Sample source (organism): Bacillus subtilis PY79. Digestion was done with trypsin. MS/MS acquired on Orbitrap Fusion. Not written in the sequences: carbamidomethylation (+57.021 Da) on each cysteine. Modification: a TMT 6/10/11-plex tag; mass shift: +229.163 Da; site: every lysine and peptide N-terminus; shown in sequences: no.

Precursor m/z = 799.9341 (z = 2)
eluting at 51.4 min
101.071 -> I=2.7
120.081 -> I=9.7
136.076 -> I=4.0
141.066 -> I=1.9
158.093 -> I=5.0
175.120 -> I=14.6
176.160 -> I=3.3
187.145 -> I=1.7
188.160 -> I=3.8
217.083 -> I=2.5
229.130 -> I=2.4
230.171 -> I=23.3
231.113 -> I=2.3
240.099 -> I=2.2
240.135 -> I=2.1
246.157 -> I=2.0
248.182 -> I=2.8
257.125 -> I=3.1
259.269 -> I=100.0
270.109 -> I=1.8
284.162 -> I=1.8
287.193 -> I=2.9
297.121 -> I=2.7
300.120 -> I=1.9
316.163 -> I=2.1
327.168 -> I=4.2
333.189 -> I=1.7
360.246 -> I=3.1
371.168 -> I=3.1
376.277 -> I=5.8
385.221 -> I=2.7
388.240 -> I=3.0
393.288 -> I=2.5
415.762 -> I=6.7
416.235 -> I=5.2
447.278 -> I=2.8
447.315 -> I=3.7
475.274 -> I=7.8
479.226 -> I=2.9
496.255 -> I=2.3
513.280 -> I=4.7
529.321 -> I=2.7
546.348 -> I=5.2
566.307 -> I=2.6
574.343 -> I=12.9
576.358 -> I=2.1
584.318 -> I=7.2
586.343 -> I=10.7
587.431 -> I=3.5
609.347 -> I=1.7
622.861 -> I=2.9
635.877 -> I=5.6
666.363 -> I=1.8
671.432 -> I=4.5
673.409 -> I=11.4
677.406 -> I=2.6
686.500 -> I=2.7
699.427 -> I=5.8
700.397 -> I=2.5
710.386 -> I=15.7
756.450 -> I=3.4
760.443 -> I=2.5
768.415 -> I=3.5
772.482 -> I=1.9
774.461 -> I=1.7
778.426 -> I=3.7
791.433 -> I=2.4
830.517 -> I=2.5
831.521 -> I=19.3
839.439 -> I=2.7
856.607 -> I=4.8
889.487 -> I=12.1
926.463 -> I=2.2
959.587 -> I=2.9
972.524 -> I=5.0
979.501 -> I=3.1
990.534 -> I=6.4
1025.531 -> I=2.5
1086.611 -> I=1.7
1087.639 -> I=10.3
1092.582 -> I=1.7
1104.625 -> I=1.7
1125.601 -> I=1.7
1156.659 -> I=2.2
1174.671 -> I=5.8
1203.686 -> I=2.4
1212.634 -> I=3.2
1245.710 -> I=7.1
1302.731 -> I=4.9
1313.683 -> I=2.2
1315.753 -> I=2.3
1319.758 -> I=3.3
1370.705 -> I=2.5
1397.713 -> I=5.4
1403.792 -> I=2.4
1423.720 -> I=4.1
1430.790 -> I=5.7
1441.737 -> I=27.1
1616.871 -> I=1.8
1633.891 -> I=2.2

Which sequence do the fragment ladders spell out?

For precursor m/z 799.9341 and charge 2+: neutral mass 1597.854 Da.

Series: y; read from: C-terminus; start: water plus a proton (19.018):
y1 175.120: +156.102 = R
y2 246.157: +71.037 = A
y3 333.189: +87.032 = S
y4 496.255: +163.066 = Y
y6 710.386: +214.131 = a gap that fits L/I + T (order open)
y8 926.463: +216.077 = a gap that fits D + T, or E + S (order open)
y9 1025.531: +99.068 = V
From the last y ion to the intact peptide (MH+): 573.33 = a stretch of undetermined residues

From a start of one proton (1.007), the b ions read from the N-terminal end:
b1 287.193: +286.186 = G with the terminal +229.16
b2 388.240: +101.047 = T
b3 475.274: +87.034 = S
b4 574.343: +99.069 = V
b5 673.409: +99.066 = V
b6 774.461: +101.052 = T
b7 889.487: +115.026 = D
b8 990.534: +101.047 = T

From b 990.534, y 496.255 and the neutral mass: 113.08 = L/I

The peptide in the match is GTSVVTDTIYSAR, at 1597.851 Da by calculation. Telling L from I takes more than these masses.

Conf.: almost certain
Peak labels:
| m/z | ion |
|---|---|
| 136.076 | imm. Y |
| 158.093 | y1-NH3 |
| 175.120 | y1 |
| 229.130 | y2-NH3 |
| 230.171 | cleaved tag |
| 246.157 | y2 |
| 287.193 | b1 |
| 316.163 | y3-NH3 |
| 333.189 | y3 |
| 360.246 | a2 |
| 388.240 | b2 |
| 447.278 | a3 |
| 475.274 | b3 |
| 479.226 | y4-NH3 |
| 496.255 | y4 |
| 546.348 | a4 |
| 574.343 | b4 |
| 673.409 | b5 |
| 710.386 | y6 |
| 756.450 | b6-H2O |
| 774.461 | b6 |
| 889.487 | b7 |
| 926.463 | y8 |
| 972.524 | b8-H2O |
| 990.534 | b8 |
| 1025.531 | y9 |